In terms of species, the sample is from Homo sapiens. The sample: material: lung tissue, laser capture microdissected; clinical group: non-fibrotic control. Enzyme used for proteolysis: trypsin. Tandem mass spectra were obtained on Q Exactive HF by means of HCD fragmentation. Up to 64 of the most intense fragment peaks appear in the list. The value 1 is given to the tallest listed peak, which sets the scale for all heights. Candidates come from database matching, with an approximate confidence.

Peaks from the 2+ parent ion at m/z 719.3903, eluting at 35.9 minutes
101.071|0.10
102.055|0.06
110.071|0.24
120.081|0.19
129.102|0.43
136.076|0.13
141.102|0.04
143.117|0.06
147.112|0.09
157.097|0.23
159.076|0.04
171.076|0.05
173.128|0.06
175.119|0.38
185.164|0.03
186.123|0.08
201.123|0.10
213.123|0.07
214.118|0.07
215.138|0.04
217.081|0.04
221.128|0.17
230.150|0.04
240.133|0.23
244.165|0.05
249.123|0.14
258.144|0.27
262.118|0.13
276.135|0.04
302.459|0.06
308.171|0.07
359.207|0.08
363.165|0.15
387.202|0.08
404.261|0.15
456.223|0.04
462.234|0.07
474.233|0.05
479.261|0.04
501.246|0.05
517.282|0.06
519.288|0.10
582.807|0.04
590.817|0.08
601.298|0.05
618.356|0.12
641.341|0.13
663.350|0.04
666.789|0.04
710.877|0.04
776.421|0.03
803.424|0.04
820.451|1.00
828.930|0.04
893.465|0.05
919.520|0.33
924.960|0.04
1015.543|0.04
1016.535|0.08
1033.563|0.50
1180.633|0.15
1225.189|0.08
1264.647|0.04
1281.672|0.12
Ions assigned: 120.081: imm. F; 129.102: a2; 157.097: b2; 173.128: int(VT-CO); 175.119: y1; 186.123: int(NV-CO); 201.123: int(VT); 214.118: int(NV); 217.081: int(DT); 221.128: int(TF-CO); 230.150: a3; 240.133: b3-H2O; 249.123: int(TF); 258.144: b3; 262.118: int(FN); 363.165: int(TFN); 387.202: b4-H2O; 404.261: y3; 462.234: int(VTFN); 501.246: b5-H2O; 517.282: y9++; 519.288: y4; 590.817: y10++; 601.298: b6-NH3; 618.356: y5; 641.341: y11++; 710.877: prec-NH3++; 803.424: y7-NH3; 820.451: y7; 919.520: y8; 1015.543: y9-H2O; 1016.535: y9-NH3; 1033.563: y9; 1180.633: y10; 1264.647: y11-NH3; 1281.672: y11
Hits:
1. GVTFNVTTVDTKR, probability 99%
PTMs: none | Calculated monoisotopic mass: 1436.7623 Da | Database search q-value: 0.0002 | Protein: Chloride intracellular channel protein 1 (CLIC1, O00299) | Position in protein: 38-50 | Precursor neutral mass: 1436.766 Da | Order taken from the database: G1-V2, T11-K12